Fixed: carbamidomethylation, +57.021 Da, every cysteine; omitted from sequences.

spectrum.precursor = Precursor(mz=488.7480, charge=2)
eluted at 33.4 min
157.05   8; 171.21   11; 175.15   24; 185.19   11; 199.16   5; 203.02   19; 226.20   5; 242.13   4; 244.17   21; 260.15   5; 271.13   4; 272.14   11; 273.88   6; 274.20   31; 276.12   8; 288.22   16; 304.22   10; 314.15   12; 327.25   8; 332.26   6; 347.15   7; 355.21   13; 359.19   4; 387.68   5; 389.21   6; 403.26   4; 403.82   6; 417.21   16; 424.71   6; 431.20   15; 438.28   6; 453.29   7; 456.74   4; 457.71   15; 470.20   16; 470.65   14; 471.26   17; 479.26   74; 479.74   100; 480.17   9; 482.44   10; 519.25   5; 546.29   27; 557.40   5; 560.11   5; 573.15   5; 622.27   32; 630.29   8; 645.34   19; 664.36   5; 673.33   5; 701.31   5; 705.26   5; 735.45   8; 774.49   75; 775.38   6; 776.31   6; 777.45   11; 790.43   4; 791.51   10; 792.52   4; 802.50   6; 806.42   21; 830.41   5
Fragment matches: 417.21 [y3 +LER], 546.29 [y4 +E], 645.34 [y5 +V], 774.49 [y6 +E], 387.68 [y6^2], 438.28 [y7^2 +T], 203.02 [b2 +TT], 332.26 [b3 +E], 431.20 [b4 +V], 673.33 [b6 +EL], 802.50 [b7 +E], 157.05 [y1-H2O], 314.15 [b3-H2O], 175.15 [y1 or a2], 304.22 [y2 or a3], 479.74 [parent-H2O^2], 775.38 [y6 iso1]
First choice: TTEVELER (prob. 99%)
Molecular formula: C40H69N11O17; Calculated monoisotopic mass: 975.4873 Da; Share of listed intensity explained: 42%; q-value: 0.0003; Order not fixed by the main ion series: none

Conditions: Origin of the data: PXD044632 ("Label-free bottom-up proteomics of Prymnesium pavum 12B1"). Sampled organism(s): Prymnesium parvum. Conditions of this sample: strain: 12B1; material: lyophilized cell pellet; extract: tryptic peptides (urea/SDS lysate). The sample was digested using trypsin. MS instrument: Orbitrap Fusion | fragmentation: CID. Low-resolution MS/MS; allow 0.5 m/z on fragment masses.